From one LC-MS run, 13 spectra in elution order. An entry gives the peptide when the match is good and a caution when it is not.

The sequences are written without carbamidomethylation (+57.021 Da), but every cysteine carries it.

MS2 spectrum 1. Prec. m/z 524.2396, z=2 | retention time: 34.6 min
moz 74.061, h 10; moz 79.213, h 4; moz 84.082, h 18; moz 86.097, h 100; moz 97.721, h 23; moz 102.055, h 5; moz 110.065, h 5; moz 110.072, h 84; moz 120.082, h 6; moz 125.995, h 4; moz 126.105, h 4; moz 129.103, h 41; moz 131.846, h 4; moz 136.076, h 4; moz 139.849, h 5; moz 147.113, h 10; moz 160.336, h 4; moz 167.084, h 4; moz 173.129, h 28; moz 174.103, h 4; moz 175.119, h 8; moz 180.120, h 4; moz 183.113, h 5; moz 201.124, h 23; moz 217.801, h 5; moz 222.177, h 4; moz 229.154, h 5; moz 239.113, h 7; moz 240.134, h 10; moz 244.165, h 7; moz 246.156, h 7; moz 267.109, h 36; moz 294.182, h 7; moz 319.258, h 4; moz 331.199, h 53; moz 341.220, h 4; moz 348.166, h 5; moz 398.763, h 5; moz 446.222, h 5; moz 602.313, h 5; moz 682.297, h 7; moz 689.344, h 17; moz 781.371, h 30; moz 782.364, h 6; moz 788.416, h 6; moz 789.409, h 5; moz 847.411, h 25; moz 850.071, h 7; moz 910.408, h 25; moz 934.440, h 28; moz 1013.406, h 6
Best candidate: HEMGMRMR [outside chance, 35%]
Fragment annotation: 102.055: Imm-E, 110.072: Imm-H, 175.119: y1, 239.113: a2, 267.109: b2, 781.371: y6, 910.408: y7

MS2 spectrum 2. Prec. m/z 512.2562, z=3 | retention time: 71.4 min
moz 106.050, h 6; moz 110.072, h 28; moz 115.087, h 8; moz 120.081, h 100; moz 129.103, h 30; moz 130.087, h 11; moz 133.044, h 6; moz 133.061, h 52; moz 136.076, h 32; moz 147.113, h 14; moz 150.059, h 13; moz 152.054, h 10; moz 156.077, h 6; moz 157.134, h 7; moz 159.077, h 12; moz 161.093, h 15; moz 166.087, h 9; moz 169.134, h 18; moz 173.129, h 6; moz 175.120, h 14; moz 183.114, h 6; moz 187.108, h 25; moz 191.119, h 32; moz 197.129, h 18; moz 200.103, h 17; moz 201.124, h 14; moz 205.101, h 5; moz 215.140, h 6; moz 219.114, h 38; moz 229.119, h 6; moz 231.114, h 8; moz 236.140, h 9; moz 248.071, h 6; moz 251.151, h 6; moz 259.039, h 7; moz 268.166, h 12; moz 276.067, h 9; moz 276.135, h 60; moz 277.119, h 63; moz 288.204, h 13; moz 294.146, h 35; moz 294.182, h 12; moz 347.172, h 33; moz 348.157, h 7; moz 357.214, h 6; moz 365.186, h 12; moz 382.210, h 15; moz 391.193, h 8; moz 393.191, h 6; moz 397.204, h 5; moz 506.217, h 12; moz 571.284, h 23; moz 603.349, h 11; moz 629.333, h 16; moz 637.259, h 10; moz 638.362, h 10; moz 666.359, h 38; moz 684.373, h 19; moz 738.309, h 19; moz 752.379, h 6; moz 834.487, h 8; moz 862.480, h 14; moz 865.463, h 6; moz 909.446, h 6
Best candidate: LREGDIITMDTDR [probable, 90%]
Calculated monoisotopic mass: 1533.7457 Da; Error: +0.7 ppm; Bonds covered: 7 of 12; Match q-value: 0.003; Source protein: Gamma-butyrobetaine hydroxylase-like N-terminal domain-containing protein (NEMVEDRAFT_v1g170739, A7SHP3)
Fragment annotation: 175.120: y1, 191.119: b3-18(2+), 382.210: b3-17, 391.193: y3, 506.217: y4, 571.284: b5, 637.259: y5, 666.359: b6-18, 684.373: b6, 738.309: y6

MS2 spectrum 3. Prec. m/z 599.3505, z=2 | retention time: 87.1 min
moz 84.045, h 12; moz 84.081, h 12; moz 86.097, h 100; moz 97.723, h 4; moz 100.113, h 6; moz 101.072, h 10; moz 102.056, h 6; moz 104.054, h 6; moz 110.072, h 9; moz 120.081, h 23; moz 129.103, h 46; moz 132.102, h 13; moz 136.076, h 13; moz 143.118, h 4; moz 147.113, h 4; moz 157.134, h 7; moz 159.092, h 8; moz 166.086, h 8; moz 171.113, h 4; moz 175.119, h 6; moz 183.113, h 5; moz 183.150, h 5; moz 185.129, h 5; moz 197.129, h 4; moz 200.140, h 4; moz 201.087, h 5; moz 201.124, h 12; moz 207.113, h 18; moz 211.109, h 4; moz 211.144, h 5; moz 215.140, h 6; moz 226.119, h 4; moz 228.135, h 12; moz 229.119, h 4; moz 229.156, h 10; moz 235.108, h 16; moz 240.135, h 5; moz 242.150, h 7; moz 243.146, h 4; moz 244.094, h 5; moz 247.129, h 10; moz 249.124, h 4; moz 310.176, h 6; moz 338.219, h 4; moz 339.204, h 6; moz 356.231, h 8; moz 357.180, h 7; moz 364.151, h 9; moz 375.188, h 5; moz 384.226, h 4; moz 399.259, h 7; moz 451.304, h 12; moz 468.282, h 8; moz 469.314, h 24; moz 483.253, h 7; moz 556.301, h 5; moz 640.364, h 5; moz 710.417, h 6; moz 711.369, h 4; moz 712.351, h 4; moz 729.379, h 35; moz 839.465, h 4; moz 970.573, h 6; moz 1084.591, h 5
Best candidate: unidentified

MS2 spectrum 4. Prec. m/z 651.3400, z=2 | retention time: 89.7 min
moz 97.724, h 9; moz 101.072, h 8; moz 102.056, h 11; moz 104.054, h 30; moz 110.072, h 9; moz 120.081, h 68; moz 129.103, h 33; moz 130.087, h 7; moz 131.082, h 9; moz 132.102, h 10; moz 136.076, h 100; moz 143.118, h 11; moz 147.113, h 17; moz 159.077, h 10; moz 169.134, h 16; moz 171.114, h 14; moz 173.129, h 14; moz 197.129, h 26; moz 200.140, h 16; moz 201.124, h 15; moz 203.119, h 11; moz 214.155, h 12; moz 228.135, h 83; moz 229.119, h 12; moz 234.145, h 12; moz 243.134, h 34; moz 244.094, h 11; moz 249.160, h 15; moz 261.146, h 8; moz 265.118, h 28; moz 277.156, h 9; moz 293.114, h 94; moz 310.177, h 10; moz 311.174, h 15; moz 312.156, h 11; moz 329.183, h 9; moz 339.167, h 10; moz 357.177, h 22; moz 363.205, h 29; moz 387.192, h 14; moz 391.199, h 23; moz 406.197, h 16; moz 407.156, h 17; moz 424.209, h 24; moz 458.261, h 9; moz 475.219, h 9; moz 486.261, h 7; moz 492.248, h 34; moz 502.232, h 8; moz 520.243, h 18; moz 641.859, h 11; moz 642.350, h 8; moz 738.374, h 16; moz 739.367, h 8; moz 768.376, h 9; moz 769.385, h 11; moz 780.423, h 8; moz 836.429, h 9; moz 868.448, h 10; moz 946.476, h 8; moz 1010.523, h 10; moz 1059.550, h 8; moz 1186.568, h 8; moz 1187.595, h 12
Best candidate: ELYKLSEEYK [favoured, 70%]
Fragment annotation: 102.056: a1, 129.103: y1-18, 130.087: y1-17, 136.076: Imm-Y, 147.113: y1, 243.134: b2, 310.177: y2, 406.197: b3, 768.376: y6

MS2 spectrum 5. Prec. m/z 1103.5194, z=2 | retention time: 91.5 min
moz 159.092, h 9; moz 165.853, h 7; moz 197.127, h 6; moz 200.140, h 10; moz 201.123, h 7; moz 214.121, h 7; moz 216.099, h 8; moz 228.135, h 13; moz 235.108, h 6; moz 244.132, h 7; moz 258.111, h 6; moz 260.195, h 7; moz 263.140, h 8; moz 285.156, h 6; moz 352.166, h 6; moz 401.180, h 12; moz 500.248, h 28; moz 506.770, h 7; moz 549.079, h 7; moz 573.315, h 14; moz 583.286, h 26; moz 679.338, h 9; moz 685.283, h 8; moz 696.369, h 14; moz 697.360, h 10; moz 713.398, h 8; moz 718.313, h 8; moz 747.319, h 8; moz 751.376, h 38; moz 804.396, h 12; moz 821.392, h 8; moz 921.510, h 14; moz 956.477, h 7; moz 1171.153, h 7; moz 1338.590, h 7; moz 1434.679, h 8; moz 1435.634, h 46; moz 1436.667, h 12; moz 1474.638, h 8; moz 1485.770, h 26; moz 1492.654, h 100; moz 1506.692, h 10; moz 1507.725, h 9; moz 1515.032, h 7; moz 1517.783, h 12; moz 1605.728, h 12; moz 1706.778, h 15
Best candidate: NTANVTIGPPGSACDPFTGSSR [probable, 90%]
Calculated monoisotopic mass: 2205.0120 Da; Error: +5.5 ppm; Bonds covered: 8 of 21; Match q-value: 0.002; Source protein: Uncharacterized protein (NEMVEDRAFT_v1g215773, A7SQD4)
Fragment annotation: 201.123: internal-VT, 214.121: internal-NV, 216.099: b2, 285.156: internal-ANV, 401.180: b4, 500.248: b5, 583.286: b6-18, 696.369: b7-18, 697.360: b7-17, 718.313: y14(2+), 751.376: y7, 1338.590: y13, 1435.634: y14, 1474.638: y15-18, 1492.654: y15, 1605.728: y16, 1706.778: y17

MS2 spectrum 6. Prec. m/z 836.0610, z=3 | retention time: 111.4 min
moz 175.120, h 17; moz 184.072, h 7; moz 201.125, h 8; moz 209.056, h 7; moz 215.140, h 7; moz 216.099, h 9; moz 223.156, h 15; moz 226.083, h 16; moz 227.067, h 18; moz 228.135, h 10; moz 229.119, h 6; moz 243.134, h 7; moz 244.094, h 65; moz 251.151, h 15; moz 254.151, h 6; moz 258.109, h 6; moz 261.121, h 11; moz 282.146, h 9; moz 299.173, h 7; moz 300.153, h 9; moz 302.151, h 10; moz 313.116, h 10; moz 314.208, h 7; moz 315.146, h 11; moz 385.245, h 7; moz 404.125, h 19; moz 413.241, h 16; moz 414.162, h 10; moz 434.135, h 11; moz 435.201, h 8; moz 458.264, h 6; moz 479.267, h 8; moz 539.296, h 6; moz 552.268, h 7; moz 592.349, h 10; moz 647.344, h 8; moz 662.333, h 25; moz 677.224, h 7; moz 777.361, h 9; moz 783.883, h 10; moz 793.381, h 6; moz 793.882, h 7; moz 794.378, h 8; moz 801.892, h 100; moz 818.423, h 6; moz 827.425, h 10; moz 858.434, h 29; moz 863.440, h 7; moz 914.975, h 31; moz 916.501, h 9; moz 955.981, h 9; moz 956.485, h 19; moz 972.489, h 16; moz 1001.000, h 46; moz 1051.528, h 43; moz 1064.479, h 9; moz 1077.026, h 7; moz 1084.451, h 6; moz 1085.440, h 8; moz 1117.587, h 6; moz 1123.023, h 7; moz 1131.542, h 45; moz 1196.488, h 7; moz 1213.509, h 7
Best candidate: no reliable match

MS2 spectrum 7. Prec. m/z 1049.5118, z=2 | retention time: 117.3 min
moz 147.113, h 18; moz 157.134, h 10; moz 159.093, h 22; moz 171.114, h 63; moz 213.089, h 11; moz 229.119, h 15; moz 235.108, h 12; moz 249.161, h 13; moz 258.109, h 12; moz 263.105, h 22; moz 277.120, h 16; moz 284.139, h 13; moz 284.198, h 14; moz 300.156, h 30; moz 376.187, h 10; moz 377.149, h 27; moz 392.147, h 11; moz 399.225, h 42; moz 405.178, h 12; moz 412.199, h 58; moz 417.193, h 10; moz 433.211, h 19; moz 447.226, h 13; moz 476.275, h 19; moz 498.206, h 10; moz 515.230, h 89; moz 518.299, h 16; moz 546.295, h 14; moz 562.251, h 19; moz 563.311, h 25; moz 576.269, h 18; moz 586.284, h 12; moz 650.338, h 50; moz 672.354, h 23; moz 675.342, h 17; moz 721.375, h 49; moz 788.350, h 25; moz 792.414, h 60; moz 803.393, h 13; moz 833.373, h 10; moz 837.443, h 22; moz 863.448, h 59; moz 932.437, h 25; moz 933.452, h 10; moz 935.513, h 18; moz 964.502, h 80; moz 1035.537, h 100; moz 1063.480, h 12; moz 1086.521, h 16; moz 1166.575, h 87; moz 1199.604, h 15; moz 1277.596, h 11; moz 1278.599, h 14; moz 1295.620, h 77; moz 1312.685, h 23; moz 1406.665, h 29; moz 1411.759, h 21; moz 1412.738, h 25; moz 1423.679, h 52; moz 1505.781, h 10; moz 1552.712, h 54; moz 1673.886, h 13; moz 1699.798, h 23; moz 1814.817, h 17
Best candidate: no reliable match

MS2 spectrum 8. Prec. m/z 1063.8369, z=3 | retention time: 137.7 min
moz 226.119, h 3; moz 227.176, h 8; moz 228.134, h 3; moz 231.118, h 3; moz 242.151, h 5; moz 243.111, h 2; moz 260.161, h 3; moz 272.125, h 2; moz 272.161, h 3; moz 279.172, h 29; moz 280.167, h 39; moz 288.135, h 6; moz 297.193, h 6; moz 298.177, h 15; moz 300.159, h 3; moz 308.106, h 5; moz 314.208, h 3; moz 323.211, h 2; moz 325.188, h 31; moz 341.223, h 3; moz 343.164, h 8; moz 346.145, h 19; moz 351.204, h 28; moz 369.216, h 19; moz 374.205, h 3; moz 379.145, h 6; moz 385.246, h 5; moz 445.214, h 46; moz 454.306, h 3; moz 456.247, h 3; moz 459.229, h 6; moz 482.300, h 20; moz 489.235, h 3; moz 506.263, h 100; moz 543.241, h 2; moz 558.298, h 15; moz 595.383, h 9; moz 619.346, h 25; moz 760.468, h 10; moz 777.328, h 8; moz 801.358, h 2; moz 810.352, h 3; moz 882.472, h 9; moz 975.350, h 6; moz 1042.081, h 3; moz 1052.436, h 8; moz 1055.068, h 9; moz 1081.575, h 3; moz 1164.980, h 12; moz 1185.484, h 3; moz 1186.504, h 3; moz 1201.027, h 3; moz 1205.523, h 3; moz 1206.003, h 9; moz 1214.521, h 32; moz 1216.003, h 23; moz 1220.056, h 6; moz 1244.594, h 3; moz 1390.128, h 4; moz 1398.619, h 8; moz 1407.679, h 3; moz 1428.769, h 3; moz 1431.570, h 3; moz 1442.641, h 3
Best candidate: none found

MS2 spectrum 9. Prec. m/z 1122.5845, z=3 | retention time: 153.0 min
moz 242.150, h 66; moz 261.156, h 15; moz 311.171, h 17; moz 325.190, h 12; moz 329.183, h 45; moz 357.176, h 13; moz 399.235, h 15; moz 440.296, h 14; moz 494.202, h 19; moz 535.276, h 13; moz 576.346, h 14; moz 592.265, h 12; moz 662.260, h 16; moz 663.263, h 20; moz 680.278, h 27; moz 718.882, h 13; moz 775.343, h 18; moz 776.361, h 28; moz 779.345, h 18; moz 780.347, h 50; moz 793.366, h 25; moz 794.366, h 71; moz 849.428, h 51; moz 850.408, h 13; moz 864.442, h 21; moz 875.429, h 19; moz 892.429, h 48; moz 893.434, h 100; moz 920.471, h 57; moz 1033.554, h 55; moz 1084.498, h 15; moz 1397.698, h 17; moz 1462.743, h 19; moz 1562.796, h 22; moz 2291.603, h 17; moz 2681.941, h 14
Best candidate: LQSICETLDNVIKLGEYENLLASADTTLNK [probable, 90%]
Calculated monoisotopic mass: 3364.7072 Da; Error: +7.3 ppm; Bonds covered: 7 of 29; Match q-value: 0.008; Source protein: VWFA domain-containing protein (NEMVEDRAFT_v1g242423, A7S2L7)
Fragment annotation: 242.150: b2, 261.156: y2, 311.171: b3-18, 329.183: b3, 357.176: internal-ENL, 849.428: y8, 920.471: y9, 1033.554: y10, 1462.743: y26(2+), 1562.796: y28(2+)

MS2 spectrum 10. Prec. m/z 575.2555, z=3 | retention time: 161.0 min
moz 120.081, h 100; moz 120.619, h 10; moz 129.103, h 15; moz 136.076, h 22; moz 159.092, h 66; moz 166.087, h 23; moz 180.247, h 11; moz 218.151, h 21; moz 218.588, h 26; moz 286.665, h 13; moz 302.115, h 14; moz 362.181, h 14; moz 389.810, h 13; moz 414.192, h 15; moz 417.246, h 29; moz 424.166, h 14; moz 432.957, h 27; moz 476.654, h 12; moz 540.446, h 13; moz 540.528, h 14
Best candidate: no reliable match

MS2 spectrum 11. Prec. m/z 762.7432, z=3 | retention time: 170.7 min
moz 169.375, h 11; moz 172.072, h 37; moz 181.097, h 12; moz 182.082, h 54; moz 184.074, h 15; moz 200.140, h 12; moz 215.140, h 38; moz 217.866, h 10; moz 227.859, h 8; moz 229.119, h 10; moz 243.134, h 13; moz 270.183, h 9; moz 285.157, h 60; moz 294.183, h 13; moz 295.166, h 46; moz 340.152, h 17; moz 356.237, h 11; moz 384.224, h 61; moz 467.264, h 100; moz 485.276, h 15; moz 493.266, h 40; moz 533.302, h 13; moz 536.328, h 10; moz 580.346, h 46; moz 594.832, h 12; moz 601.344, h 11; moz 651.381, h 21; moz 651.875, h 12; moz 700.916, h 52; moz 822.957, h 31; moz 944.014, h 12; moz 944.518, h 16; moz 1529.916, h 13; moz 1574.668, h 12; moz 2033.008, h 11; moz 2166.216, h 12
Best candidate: unidentified

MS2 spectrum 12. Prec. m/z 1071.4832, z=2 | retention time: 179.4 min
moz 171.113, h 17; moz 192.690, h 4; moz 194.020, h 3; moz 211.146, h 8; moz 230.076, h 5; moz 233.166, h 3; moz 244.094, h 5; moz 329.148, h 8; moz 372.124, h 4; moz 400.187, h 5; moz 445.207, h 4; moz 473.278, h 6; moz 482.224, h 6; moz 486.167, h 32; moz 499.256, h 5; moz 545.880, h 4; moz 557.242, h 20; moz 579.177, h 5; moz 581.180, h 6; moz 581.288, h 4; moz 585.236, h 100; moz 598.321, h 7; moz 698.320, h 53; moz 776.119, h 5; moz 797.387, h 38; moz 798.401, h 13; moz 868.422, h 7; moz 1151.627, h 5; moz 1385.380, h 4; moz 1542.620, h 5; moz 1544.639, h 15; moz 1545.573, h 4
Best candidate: unidentified

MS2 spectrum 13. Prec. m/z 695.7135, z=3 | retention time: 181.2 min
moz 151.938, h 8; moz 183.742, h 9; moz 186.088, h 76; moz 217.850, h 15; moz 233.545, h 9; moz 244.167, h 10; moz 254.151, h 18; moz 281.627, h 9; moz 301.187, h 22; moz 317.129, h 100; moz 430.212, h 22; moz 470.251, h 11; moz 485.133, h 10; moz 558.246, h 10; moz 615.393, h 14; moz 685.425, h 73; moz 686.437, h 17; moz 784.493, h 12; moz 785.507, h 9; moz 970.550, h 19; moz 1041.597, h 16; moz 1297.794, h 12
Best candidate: none found

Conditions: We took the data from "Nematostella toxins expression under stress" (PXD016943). The biological material was derived from Nematostella vectensis. Conditions of this sample: material: whole polyps (3 females pooled); strain: North Carolina population; treatment: control (20 °C, normal conditions). Proteins were subjected to digestion with trypsin. Acquisition details: instrument Q Exactive, fragmentation HCD.